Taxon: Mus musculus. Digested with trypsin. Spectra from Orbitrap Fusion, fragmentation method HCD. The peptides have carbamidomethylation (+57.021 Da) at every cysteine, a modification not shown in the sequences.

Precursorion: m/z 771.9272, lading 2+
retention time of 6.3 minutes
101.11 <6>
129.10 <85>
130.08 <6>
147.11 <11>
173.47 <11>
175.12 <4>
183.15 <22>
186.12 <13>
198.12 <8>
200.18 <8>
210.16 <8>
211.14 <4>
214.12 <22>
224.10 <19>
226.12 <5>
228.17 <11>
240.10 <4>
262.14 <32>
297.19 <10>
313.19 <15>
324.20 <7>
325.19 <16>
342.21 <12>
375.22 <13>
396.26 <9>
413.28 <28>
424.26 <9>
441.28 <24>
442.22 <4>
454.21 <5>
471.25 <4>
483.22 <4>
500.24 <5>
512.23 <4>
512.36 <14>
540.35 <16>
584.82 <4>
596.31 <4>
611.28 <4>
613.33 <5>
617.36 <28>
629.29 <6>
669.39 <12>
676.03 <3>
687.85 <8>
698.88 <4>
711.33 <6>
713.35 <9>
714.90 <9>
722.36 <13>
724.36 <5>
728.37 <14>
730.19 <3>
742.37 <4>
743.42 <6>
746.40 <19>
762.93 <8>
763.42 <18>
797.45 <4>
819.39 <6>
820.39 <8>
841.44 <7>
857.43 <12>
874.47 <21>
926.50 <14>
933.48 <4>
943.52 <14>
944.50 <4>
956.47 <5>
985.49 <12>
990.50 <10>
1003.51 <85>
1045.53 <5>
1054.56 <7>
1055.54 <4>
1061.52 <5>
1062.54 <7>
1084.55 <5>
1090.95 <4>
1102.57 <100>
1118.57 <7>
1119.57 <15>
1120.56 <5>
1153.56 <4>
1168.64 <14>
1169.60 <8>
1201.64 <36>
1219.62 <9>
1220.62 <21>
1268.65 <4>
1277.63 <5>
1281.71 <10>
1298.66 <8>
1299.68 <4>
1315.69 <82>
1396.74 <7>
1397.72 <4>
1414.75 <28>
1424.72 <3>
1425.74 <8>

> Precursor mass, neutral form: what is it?
1541.840 Da, which is the difference m/z − 1.00728 multiplied by 2.

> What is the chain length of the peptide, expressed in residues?
Residue count: 12.

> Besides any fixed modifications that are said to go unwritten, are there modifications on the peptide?
The answer is yes: a diglycine remnant of ubiquitin on K9.

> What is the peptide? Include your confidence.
{"KVNVVEQEK[GG]IDK": "secure, 99%"}

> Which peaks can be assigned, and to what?
y8 at 1102.57 | y1-H2O at 129.10 | y7 at 1003.51 | y10 at 1315.69 | y9 at 1201.64 | y2 at 262.14 | y4 at 617.36 | y11 at 1414.75 | a4 at 413.28 | b4 at 441.28 | internal VN at 214.12 | y6 at 874.47 | y5 at 746.40 | parent-NH3^2+ at 763.42 | b5 at 540.35 | b3-NH3 at 325.19 | internal VNV at 313.19 | b9 at 1168.64 | a5 at 512.36 | b8 at 926.50 | y3 at 375.22 | internal VN-CO at 186.12 | b6 at 669.39 | y7-H2O at 985.49 | y6-NH3 at 857.43 | b3 at 342.21 | y1 at 147.11 | b2 at 228.17 | b10 at 1281.71 | b4-NH3 at 424.26 | a2 at 200.18 | y10-NH3 at 1298.66 | b2-H2O at 210.16 | parent-H2O^2+ at 762.93 | b3-H2O at 324.20 | b11 at 1396.74 | a1 at 101.11 | y1-NH3 at 130.08 | internal EQEK[GG] at 629.29 | y8-H2O at 1084.55 | internal QEK[GG] at 500.24 | internal QEK[GG]I at 613.33 | b2-NH3 at 211.14 | b7 at 797.45 | b11^2+ at 698.88 | y11-NH3 at 1397.72 | b9^2+ at 584.82 | internal K[GG]ID at 471.25

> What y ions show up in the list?
y1, y2, y3, y4, y5, y6, y7, y8, y9, y10 and y11.

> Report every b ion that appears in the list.
b2, b3, b4, b5, b6, b7, b8, b9, b10 and b11.

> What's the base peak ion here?
Ion y8 is the peak at m/z 1102.57: the last 8 residues (VEQEKIDK), charge 1+.

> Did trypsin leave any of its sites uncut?
Missed cleavages: 1; C-terminal to K1.